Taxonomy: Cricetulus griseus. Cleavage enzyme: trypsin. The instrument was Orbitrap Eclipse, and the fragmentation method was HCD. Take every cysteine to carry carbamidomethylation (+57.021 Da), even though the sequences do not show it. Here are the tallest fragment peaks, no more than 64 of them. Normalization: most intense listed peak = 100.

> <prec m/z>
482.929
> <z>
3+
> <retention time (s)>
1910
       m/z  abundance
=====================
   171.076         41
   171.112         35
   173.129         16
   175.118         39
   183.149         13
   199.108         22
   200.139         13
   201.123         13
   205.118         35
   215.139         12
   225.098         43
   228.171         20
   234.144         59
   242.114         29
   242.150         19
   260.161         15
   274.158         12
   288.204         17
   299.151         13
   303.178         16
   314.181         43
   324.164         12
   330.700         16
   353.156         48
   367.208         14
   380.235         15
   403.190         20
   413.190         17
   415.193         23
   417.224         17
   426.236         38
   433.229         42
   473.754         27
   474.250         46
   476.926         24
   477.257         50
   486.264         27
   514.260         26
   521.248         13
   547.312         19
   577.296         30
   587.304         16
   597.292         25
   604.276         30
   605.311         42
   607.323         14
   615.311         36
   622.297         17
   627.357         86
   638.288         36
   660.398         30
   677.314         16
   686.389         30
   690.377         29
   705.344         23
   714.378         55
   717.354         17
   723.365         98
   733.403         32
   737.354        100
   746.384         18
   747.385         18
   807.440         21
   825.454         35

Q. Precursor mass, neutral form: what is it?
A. 1445.765 Da [(m/z − 1.00728) × 3].

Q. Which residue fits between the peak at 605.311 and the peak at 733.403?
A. The two peaks differ by 128.092; this matches lysine (K), residue mass 128.095.

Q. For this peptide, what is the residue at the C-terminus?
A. K, that is, lysine.

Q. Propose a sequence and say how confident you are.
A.
- REEVTVKEIESK - high

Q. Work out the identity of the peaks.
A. 234.144 y2, 299.151 b5-18(2+), 367.208 y6(2+), 415.193 b3, 476.926 precursor-18(3+), 477.257 precursor-17(3+), 486.264 b8(2+), 514.260 b4, 587.304 y5-18, 597.292 b5-18, 605.311 y5, 607.323 b10(2+), 615.311 b5, 714.378 b6, 733.403 y6, 825.454 b7-17

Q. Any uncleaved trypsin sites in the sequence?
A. The sequence shows 2: after R1 and K7.

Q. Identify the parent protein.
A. Delta(14)-sterol reductase LBR (Lbr, G3GRA0), residues 175 to 186.